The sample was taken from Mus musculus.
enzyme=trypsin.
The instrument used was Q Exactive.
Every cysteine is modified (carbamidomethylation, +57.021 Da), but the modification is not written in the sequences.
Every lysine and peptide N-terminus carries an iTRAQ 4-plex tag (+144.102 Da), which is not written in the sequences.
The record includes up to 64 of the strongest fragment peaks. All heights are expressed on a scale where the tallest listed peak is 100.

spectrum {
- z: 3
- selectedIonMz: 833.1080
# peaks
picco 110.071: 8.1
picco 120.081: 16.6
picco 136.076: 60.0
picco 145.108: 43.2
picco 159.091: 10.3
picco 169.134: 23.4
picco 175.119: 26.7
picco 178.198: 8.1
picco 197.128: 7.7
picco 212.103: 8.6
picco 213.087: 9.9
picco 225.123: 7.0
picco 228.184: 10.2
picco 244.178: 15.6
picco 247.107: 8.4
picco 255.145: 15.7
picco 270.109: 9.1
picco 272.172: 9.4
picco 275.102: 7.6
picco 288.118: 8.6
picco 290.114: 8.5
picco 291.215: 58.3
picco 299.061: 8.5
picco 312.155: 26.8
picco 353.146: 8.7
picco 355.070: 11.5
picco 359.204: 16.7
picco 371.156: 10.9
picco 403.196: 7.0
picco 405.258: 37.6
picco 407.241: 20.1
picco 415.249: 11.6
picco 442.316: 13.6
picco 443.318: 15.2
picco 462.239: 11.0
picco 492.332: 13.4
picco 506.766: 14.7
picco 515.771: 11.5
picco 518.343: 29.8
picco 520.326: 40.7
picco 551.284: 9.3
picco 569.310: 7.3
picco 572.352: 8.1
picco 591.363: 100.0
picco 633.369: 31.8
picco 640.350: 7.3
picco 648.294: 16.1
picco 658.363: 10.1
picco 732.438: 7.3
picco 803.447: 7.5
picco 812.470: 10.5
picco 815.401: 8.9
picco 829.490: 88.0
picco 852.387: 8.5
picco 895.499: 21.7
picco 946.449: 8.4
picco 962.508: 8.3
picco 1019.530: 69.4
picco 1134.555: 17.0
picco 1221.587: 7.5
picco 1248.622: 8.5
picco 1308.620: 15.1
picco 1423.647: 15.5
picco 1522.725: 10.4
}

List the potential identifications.
VYLAPDGTSAEYGSIPVDINK [99%]

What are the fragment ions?
136.08: immonium Y, 145.11: cleaved tag, 169.13: internal PV-28, 197.13: internal PV, 213.09: internal PD, 244.18: b1, 270.11: internal PDG, 288.12: internal SAE, 291.22: y1, 312.16: internal PVD, 371.16: internal PDGT, 405.26: y2, 407.24: b2, 415.25: y6^2+, 492.33: a3, 518.34: y3, 520.33: b3, 591.36: b4, 633.37: y4, 732.44: y5, 803.45: b6, 812.47: y6-17, 829.49: y6, 1248.62: b11